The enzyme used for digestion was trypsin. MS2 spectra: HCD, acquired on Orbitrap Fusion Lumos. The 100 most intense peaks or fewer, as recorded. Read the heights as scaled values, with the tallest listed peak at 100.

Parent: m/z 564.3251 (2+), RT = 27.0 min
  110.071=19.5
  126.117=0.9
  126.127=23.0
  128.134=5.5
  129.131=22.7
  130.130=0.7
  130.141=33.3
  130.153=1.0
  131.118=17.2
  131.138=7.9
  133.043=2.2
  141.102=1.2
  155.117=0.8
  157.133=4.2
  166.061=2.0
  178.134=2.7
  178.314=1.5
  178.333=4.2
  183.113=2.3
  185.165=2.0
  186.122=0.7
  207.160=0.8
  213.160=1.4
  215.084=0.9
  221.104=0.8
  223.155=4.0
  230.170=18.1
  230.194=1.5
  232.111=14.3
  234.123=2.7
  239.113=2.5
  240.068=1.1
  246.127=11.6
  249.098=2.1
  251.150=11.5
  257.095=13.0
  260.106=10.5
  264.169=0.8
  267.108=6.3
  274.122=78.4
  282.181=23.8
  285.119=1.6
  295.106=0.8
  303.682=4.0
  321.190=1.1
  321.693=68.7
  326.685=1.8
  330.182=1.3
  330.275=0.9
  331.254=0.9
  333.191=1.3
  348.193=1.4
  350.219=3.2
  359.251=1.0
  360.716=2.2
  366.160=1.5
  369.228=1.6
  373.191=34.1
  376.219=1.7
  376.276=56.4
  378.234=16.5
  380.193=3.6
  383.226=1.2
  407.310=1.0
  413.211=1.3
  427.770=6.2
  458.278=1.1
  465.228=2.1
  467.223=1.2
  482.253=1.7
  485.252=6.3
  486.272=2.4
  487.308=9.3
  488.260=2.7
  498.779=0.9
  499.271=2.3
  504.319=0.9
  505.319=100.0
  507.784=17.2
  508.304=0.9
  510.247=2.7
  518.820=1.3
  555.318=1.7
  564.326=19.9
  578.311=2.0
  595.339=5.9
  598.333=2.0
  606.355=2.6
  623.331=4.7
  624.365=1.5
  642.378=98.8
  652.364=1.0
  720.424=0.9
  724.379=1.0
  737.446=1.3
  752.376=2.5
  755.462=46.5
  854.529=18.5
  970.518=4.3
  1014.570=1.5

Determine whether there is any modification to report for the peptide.
Affirmative: carbamidomethylation on C2 and a TMT 6/10/11-plex tag on K7.

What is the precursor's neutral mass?
Computed: 1126.636 Da. Method: (m/z − 1.00728) × 2.

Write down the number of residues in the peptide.
It has 7 residues.

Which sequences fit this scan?
LC[Carbamidomethyl]VLHEK[TMT6plex]
Conf.: confident

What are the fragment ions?
y2 at 505.32, y3 at 642.38, b2 at 274.12, y1 at 376.28, y4 at 755.46, b3 at 373.19, reporter at 130.14, reporter at 126.13, reporter at 129.13, prec^2 at 564.33, imm. H at 110.07, y5 at 854.53, cleaved tag at 230.17, y6^2 at 507.78, y4^2 at 378.23, C[Carbamidomethyl]V-28 internal at 232.11, a2 at 246.13, LH internal at 251.15, C[Carbamidomethyl]V internal at 260.11, y2-18 at 487.31, reporter at 131.14, HE internal at 267.11, y5^2 at 427.77, a5 at 595.34, reporter at 128.13, b5 at 623.33, LH-28 internal at 223.16, LHE internal at 380.19, VLH internal at 350.22, C[Carbamidomethyl]VLH internal at 510.25, b6 at 752.38, HE-28 internal at 239.11, b4 at 486.27, y6-17^2 at 499.27, imm. C(cam) at 133.04, HE-18 internal at 249.10, VL-28 internal at 185.17, prec-18^2 at 555.32, y4-18^2 at 369.23, y3-18 at 624.37, y6 at 1014.57, VL internal at 213.16, y4-18 at 737.45, a4 at 458.28, y1-17 at 359.25, a6 at 724.38, y6-18^2 at 498.78, reporter at 126.12, reporter at 130.13